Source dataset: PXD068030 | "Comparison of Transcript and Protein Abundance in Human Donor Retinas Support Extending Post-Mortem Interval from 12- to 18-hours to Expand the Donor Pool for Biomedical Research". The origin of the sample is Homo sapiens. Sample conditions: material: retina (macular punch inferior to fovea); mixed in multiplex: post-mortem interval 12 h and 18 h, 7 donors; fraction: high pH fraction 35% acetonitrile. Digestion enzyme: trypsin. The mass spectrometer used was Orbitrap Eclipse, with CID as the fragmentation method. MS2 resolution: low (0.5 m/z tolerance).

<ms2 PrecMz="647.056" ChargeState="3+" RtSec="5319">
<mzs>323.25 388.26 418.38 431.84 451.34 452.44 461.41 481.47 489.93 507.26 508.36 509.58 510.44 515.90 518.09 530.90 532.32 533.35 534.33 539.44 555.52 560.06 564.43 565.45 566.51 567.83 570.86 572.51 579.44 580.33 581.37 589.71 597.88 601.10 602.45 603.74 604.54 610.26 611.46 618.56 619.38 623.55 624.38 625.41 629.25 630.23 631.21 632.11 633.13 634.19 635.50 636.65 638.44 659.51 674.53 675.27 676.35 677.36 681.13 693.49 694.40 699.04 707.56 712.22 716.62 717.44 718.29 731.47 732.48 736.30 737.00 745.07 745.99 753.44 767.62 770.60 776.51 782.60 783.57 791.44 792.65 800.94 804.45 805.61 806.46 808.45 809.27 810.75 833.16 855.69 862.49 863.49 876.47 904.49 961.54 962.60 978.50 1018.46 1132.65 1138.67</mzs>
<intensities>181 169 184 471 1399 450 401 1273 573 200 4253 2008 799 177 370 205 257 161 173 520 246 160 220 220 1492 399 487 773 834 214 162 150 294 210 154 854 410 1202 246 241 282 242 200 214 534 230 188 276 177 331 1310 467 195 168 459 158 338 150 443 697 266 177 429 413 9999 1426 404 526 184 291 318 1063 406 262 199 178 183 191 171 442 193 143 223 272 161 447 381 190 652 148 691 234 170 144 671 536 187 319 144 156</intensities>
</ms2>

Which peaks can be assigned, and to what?
y1	451.34
y2	508.36
y3	579.44
y4	693.49
y5	808.45
y6 2+	461.41
y7 2+	489.93
y8 2+	539.44
b3	618.56
b4	731.47
b5	862.49
b6 2+	481.47
b8 2+	566.51
b11 2+	716.62
b12 2+	745.07
y5-NH3	791.44
y1 M+1	452.44
y3 M+1	580.33
y4 M+1	694.40
b4 M+1	732.48
b5 M+1	863.49

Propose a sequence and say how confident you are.
(tmtpro)-VTLLMVGLDNAGK(tmtpro)
P(correct): 0.99

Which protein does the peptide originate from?
ADP-ribosylation factor-like protein 13B (ARL13B, Q3SXY8), residues 22 to 34.

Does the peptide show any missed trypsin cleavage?
None.